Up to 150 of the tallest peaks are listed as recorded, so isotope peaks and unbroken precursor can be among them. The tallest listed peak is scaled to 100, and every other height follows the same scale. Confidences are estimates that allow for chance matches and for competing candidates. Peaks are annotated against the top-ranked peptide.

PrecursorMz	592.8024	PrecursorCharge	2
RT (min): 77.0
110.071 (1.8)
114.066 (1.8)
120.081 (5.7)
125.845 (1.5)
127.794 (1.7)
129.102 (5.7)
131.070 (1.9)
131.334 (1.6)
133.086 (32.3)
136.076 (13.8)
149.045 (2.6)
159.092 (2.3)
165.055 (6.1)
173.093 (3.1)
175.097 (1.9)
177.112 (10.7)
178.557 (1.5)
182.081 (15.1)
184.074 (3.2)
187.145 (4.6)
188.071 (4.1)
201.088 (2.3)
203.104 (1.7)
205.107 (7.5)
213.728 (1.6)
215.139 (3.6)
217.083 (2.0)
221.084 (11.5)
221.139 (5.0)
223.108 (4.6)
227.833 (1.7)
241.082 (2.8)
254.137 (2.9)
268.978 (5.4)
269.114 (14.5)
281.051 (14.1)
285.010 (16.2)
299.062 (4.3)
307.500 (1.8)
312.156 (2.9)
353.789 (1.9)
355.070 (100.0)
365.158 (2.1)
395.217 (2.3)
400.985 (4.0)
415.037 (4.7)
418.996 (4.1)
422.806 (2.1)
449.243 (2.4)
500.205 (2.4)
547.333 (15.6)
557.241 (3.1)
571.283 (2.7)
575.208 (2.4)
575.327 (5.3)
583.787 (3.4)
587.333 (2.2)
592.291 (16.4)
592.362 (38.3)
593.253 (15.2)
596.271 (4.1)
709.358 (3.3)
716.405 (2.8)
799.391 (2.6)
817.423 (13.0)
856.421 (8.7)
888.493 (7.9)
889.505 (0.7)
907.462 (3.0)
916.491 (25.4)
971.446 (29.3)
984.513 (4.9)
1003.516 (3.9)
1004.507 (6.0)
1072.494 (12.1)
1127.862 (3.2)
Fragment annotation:
120.08	imm. F
136.08	imm. Y
173.09	a2
182.08	y1
201.09	b2
269.11	y2
449.24	y4-18
571.28	b5
817.42	b7
888.49	a8
916.49	b8
984.51	y8
1003.52	b9
Shortlist:
1) AEVDRFVVSY - 99%
Monoisotopic mass: 1183.5873 Da
Cleavages seen: 5 of 9
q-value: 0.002
Source protein: Tenascin-X (TNXB, P22105)
Species: Homo sapiens
Neutral mass: 1183.590 Da
Order not shown by the fragments: A1-E2, V3-R5, F6-V7

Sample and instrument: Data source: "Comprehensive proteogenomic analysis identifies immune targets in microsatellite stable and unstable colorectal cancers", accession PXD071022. The sample comes from Homo sapiens. Recorded for this sample: material: primary tumor tissue (colon); clinical group: colorectal signet ring cell carcinoma; extract: HLA class I peptides (W6/32 immunoprecipitation). Was there a digestion step? No, the peptides were measured without protease treatment. Instrument | Orbitrap Ascend.